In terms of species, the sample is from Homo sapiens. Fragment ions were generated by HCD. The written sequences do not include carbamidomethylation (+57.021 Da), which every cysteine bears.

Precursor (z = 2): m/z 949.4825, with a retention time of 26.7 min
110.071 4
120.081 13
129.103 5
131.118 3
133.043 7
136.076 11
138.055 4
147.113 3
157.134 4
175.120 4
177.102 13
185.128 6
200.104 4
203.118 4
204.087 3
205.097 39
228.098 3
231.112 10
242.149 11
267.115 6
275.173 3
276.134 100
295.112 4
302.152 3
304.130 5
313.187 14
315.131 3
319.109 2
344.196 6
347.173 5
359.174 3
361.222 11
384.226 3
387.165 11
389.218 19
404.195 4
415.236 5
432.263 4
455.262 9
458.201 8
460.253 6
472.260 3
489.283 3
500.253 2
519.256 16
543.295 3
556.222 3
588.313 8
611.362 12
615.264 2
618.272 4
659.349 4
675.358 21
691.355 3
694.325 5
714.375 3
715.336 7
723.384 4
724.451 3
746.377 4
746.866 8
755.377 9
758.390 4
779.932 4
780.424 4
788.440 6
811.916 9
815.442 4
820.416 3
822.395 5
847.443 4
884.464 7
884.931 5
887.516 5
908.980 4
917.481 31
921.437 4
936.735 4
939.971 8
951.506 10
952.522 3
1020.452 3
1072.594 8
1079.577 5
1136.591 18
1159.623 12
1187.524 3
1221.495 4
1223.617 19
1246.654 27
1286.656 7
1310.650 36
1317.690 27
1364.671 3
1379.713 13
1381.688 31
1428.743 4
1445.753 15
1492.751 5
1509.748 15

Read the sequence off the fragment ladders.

The neutral mass is 1896.950 Da for the 2+ precursor at m/z 949.4825.

The y ladder begins at 19.018 (water plus a proton) and is read from the C-terminus:
y1 147.113: +128.095 = K
y2 275.173: +128.060 = Q
y4 519.256: +244.083 = a gap, perhaps D + E, or M(+15.99) + P
y6 788.440: +269.184 = a gap, perhaps L/I + R
y7 951.506: +163.066 = Y
y8 1079.577: +128.071 = Q
y9 1136.591: +57.014 = G
y11 1310.650: +174.059 = maybe S + S
y12 1381.688: +71.038 = A
y13 1509.748: +128.060 = Q
Gap between the last y ion and the whole peptide (MH+): 388.21 = an open gap

b series (read from the N-terminus; start 1.007, a proton):
b2 205.097: +204.090 = a gap, perhaps F + G
b3 276.134: +71.037 = A
b4 389.218: +113.084 = L/I
b6 588.313: +199.095 = a gap, perhaps A + Q
b7 675.358: +87.045 = S
b ion 1223.617: +548.259 = an open gap
b ion 1379.713: +156.096 = R

Across the two ladders, b 675.358 to the complement of y 1136.591: 87.02 = S
Across the two ladders, b 1223.617 to the complement of y 788.440: 113.09 = L/I

The steps fix [gap 204.090]ALQASSGQYLR[gap 244.083]QK, where a mass stands for residues that they leave open. L is written for L/I.

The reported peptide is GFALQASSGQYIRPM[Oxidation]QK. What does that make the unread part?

204.090: GF, 204.090 by calculation
244.083: PM[Oxidation], 244.088 by calculation
Its calculated mass is 1896.952 Da, and the precursor gives 1896.950.

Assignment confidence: secure, 99%
Peak annotations: 120.081 is immonium F | 129.103 is y1-H2O | 136.076 is immonium Y | 147.113 is y1 | 157.134 is internal-AL-CO | 177.102 is a2 | 185.128 is internal-AL | 200.104 is internal-QA | 205.097 is b2 | 242.149 is internal-LQ | 275.173 is y2 | 276.134 is b3 | 313.187 is internal-ALQ | 361.222 is a4 | 384.226 is internal-ALQA | 389.218 is b4 | 404.195 is y3-H2O | 455.262 is y4-CH4SO | 460.253 is internal-FALQ | 500.253 is b5-NH3 | 519.256 is y4 | 588.313 is b6 | 611.362 is y5-CH4SO | 659.349 is y12-CH4SO^2 | 675.358 is b7 | 691.355 is y12^2 | 746.377 is y13-H2O^2 | 746.866 is y13-NH3^2 | 755.377 is y13^2 | 788.440 is y6 | 811.916 is y14^2 | 815.442 is y15-CH4SO^2 | 847.443 is y15^2 | 917.481 is parent-CH4SO^2 | 951.506 is y7 | 1072.594 is y9-CH4SO | 1079.577 is y8 | 1136.591 is y9 | 1159.623 is y10-CH4SO | 1223.617 is b12 | 1246.654 is y11-CH4SO | 1310.650 is y11 | 1317.690 is y12-CH4SO | 1364.671 is y12-NH3 | 1379.713 is b13 | 1381.688 is y12 | 1445.753 is y13-CH4SO | 1492.751 is y13-NH3 | 1509.748 is y13